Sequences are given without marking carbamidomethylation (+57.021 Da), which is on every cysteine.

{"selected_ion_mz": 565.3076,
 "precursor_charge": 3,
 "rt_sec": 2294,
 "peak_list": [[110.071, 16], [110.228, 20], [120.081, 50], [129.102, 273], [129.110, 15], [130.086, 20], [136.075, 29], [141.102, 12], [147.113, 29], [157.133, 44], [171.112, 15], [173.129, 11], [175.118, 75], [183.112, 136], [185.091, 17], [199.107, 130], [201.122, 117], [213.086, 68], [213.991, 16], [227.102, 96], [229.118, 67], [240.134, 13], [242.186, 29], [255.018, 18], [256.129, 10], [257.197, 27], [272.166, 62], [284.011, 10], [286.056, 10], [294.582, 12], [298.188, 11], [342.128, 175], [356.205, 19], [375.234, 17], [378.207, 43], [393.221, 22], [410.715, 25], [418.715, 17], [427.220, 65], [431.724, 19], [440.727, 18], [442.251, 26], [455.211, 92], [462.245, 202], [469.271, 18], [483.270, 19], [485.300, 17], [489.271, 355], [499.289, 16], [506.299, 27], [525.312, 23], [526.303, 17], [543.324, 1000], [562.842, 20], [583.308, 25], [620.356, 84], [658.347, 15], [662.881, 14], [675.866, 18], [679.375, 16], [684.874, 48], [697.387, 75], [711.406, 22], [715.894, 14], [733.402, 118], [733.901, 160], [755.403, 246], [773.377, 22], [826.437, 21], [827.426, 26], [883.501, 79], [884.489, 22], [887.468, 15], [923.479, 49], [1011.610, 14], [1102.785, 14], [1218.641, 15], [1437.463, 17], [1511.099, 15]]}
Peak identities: y_1 +R = 175.118, y_3 +SL = 375.234, y_5 +PA = 543.324, y_5^2+ = 272.166, y_6 +D = 658.347, y_7 +P = 755.403, y_7^2+ = 378.207, y_8 +K = 883.501, y_8^2+ = 442.251, y_9^2+ +K = 506.299, y_10^2+ +L = 562.842, y_11^2+ +D = 620.356, y_12^2+ +E = 684.874, y_13^2+ +P = 733.402, y_13^3+ = 489.271, b_2 +LD = 229.118, b_4 +PE = 455.211, y_5-18 = 525.312, y_5-17 = 526.303, y_12-18^2+ = 675.866, a_2 = 201.122, a_4 = 427.220, internal DP-28 = 185.091, internal PE-28 = 199.107, internal DP = 213.086, internal PE = 227.102, internal LK = 242.186, internal PAS = 256.129, internal KK = 257.197, internal DPE = 342.128, internal PEDLK = 583.308, internal PEDLKK = 711.406, y_13^2+ iso1 = 733.901
Sequences that fit:
  LDPEDLKKPDPASLR (confidence 99%)
PTMs: none; Molecular formula: C74H124N20O25; Monoisotopic mass: 1692.9046 Da; Error: -2.2 ppm; Explained intensity: 69%; Protein match: Anamorsin (CIAPIN1, Q6FI81); Position in protein: 219-233; Organism: Homo sapiens; Measured neutral mass: 1692.901 Da; Order not fixed by the main ion series: L1-D2, P11-A12, S13-L14

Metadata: Origin (species): Homo sapiens. Fragmentation: HCD.